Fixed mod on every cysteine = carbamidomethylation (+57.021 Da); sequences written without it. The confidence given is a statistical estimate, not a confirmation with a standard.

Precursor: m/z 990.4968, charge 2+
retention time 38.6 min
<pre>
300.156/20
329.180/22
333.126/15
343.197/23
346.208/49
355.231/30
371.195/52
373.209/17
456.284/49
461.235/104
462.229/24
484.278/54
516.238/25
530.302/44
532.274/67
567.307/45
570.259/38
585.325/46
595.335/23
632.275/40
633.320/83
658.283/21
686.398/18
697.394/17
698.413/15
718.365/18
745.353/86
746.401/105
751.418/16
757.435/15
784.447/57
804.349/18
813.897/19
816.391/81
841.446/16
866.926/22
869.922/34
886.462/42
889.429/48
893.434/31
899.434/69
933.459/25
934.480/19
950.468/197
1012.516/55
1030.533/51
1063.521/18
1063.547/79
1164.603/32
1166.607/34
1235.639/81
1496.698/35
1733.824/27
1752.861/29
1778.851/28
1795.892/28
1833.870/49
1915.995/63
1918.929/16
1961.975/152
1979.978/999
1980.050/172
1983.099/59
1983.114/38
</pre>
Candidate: ALGLETCATLGM[+15.9949]LTADQAK (confidence 99%)
Modifications: oxidation on M12 | Monoisotopic mass: 1978.9704 Da | Intensity explained: 69% | Residues whose order the peaks leave open: A1-G3, Q17-A18
Interpreted peaks: internal-GLE = 300.16, y3-NH3 = 329.18, internal-ATLG = 343.20, y3 = 346.21, b4 = 355.23, a5 = 456.28, y4 = 461.24, b5 = 484.28, y5 = 532.27, b6-H2O = 567.31, b6 = 585.33, y6 = 633.32, b7 = 745.35, y7 = 746.40, b8 = 816.39, y16++ = 869.92, y9-CH4SO = 886.46, y17-H2O++ = 889.43, y8 = 893.43, b9-H2O = 899.43, y9 = 950.47, b10-H2O = 1012.52, b10 = 1030.53, y10 = 1063.55, y11 = 1164.60, y12 = 1235.64, y14 = 1496.70, y17-NH3 = 1778.85, b18 = 1833.87, precursor = 1979.98

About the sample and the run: Organism(s): Caulobacter vibrioides NA1000. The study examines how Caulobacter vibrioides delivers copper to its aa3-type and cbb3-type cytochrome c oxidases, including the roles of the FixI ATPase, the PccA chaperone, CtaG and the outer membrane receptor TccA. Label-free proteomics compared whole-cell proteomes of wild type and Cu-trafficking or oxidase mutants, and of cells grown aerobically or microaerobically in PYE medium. Conditions of this sample: strain: NA1000; material: whole cells. The proteins were cleaved with trypsin. The experiment used timsTOF Pro as its mass spectrometer.